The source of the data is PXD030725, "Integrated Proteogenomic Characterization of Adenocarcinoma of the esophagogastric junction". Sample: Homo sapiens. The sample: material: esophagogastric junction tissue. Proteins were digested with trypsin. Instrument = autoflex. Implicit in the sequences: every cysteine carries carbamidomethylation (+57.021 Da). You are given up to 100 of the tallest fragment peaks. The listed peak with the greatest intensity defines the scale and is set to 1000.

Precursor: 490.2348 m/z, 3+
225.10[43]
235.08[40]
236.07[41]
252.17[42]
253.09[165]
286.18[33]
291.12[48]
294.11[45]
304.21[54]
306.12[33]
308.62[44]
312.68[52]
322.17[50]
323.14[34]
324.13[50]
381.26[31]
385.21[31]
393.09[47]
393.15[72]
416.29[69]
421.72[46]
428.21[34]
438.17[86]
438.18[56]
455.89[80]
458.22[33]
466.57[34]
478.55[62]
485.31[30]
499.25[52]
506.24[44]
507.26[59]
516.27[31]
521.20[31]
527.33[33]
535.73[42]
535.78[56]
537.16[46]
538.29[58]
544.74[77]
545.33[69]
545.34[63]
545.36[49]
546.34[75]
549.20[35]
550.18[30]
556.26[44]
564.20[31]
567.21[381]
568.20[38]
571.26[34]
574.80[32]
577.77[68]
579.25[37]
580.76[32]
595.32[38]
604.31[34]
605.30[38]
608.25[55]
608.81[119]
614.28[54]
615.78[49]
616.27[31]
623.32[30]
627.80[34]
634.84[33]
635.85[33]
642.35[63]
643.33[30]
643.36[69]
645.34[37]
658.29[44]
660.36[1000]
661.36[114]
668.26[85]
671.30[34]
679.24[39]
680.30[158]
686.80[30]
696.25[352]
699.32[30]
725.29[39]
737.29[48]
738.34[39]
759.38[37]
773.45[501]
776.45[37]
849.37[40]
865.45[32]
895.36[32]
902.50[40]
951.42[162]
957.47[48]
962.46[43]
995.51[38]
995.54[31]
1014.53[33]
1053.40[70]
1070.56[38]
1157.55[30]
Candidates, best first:
  DHANEELDELKR, high, 99%
Mods: none
Matched intensity: 49%
Source protein: Golgin subfamily B member 1 (GOLGB1, Q14789)
Species: Homo sapiens
Precursor neutral mass: 1467.683 Da
Fragment ions: 225.10 -> a2; 235.08 -> b2-H2O; 253.09 -> b2; 306.12 -> b3-H2O; 322.17 -> y5-NH3^2+; 323.14 -> internal HAN; 324.13 -> b3; 416.29 -> y3; 438.17 -> b4; 507.26 -> y8-H2O^2+; 516.27 -> y8^2+; 527.33 -> y4-H2O; 545.34 -> y4; 549.20 -> b5-H2O; 567.21 -> b5; 608.81 -> y10^2+; 642.35 -> y5-H2O; 643.33 -> y5-NH3; 660.36 -> y5; 668.26 -> a6; 696.25 -> b6; 773.45 -> y6; 902.50 -> y7; 1053.40 -> b9